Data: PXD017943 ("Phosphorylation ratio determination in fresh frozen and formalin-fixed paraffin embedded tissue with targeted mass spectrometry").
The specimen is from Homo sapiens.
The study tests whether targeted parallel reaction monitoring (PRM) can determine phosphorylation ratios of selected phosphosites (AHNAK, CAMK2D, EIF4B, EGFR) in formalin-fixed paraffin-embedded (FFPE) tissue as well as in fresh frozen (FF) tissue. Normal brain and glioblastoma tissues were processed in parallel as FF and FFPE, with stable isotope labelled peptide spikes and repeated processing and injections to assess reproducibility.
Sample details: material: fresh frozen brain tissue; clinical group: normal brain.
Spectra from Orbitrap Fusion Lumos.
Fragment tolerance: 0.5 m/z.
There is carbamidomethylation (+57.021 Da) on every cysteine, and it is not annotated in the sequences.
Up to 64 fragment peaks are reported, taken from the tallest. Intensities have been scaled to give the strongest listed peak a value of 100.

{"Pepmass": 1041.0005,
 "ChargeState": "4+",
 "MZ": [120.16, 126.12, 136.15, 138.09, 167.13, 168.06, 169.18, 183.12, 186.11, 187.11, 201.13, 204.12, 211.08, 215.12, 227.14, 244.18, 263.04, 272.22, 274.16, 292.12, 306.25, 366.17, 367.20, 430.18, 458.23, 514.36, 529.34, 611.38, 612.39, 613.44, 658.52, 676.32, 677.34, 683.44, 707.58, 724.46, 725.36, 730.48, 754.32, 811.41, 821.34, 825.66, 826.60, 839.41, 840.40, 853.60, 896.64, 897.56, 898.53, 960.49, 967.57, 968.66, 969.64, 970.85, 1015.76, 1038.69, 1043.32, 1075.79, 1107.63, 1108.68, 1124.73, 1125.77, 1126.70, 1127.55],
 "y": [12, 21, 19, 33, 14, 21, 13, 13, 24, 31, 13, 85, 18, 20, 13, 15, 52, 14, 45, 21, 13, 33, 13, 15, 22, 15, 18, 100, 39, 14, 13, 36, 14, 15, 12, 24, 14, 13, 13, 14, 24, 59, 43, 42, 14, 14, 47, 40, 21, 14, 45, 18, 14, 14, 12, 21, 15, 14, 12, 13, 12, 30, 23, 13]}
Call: none found